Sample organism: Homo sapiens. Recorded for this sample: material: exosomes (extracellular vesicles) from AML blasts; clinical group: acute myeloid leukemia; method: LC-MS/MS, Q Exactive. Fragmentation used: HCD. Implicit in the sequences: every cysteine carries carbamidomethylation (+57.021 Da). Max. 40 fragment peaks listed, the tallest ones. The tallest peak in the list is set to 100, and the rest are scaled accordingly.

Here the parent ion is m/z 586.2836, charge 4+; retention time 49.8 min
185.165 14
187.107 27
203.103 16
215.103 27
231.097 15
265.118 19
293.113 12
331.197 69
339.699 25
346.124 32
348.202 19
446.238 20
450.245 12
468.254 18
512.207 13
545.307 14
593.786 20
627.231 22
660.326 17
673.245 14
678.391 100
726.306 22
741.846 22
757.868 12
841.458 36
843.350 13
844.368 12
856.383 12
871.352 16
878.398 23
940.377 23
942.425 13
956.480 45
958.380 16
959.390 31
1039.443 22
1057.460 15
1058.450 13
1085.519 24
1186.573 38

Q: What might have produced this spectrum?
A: VDGTSHEPFSVTEDYPLHPSK - high

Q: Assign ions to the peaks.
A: a2 at 187.107, internal-TE-28 at 203.103, b2 at 215.103, internal-TE at 231.097, y3 at 331.197, y6^2 at 339.699, internal-TED at 346.124, internal-PLH at 348.202, y4-18 at 450.245, y4 at 468.254, y10^2 at 593.786, y6 at 678.391, b7 at 726.306, y7 at 841.458, y8 at 956.480, b10-18 at 1039.443, b10 at 1057.460, y9 at 1085.519, y10 at 1186.573

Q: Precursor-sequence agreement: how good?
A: The error is +8.1 ppm relative to the theoretical m/z of 586.2788.